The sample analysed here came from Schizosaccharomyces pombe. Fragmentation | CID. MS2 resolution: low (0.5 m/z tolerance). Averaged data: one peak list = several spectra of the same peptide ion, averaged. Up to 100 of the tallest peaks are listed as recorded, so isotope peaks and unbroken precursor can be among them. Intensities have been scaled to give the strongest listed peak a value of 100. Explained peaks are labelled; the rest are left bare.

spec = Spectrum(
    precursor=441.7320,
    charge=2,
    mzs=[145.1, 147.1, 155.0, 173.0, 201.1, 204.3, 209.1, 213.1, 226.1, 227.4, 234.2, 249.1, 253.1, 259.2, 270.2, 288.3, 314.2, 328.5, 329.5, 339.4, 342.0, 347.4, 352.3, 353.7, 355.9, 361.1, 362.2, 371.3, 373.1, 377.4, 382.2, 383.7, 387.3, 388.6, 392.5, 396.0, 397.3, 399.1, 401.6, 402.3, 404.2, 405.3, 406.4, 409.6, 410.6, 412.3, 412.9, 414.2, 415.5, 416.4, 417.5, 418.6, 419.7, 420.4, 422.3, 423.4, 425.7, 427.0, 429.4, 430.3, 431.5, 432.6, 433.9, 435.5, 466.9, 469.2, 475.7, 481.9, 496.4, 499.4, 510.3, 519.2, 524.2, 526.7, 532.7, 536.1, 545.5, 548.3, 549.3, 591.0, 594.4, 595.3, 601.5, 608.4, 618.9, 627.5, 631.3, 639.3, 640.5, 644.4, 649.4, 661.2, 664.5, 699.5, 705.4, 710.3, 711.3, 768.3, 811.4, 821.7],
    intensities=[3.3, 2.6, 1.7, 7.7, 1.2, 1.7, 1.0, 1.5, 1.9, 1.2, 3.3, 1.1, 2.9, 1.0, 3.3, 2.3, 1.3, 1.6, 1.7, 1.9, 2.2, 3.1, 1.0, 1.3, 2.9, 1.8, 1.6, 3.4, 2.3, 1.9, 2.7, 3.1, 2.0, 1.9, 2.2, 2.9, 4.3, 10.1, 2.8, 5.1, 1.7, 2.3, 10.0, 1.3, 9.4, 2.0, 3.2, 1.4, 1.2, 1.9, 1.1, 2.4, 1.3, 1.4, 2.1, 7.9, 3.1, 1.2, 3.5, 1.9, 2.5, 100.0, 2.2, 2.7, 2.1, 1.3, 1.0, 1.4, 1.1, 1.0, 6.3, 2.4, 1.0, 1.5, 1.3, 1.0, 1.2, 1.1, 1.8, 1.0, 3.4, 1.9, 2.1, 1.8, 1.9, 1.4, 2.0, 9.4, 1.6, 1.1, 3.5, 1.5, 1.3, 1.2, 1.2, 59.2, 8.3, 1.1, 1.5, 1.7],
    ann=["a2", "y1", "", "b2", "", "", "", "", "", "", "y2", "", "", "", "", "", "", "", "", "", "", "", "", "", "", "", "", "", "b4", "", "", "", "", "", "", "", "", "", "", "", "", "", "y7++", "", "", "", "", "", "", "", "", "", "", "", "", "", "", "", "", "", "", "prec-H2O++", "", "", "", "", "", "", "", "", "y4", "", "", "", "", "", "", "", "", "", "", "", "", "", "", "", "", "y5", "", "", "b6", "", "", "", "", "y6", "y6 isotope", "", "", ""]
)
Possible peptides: {"ATAEYLSK": 0.99}
Modifications: none | Organism: Schizosaccharomyces pombe | Order not fixed by the main ion series: Y5-L6